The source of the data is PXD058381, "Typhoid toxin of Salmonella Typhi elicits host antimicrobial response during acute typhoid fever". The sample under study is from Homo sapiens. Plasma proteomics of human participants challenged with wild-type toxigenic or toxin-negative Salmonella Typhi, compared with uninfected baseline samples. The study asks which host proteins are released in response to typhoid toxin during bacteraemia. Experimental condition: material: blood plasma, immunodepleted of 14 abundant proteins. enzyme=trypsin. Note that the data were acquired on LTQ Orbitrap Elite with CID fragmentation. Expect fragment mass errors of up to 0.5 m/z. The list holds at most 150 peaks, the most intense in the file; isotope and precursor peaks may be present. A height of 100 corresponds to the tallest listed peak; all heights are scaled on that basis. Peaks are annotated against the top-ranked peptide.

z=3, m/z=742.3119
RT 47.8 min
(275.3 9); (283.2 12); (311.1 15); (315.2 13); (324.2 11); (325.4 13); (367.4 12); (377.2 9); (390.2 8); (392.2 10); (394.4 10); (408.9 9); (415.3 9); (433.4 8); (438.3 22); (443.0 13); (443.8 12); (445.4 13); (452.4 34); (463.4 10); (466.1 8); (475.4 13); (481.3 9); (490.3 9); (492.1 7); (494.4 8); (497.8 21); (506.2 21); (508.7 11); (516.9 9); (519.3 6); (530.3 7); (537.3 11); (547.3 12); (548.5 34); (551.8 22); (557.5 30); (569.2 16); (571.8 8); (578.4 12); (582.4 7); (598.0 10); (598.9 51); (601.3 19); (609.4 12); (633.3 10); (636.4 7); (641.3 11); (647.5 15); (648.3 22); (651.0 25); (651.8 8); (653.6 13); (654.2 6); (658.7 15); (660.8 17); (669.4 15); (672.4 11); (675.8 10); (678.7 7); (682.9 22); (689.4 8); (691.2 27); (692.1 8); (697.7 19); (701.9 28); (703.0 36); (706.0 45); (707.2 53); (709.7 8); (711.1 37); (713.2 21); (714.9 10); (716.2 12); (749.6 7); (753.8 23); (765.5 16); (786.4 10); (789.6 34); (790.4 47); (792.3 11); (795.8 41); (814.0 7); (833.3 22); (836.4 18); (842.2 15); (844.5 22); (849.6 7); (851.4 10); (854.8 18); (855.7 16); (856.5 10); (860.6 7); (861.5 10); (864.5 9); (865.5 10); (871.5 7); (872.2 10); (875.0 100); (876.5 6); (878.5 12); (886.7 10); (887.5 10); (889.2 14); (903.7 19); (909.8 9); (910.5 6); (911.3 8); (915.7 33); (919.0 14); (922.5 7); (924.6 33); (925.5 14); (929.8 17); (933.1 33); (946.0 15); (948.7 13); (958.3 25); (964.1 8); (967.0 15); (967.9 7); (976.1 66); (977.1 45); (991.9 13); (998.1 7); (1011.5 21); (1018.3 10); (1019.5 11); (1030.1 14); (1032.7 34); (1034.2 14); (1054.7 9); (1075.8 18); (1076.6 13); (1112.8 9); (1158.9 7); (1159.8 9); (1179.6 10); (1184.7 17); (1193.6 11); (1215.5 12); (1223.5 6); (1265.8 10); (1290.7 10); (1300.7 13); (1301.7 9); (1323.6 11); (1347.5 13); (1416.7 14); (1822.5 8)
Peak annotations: [(275.3, "y2 +QK"), (390.2, "y3 +D"), (647.5, "y5 +EQ"), (924.6, "y7 +NY"), (1011.5, "y8 +S"), (1300.7, "y11 +STT"), (466.1, "b4"), (765.5, "b6 +LW"), (557.5, "b9^2 +C[Carbamidomethyl]ST"), (789.6, "b13^2"), (976.1, "b16^2 +EQD"), (792.3, "y6-18"), (871.5, "y14-18^2"), (311.1, "b3-18"), (925.5, "y7+i"), (1301.7, "y11+i")]
Peptide: [Formyl]-QDGHLWC[Carbamidomethyl]STTSNYEQDQK
Certainty: 0.60
Alternatives: anything else (confidence 0.40)
Precursor neutral mass: 2223.914 Da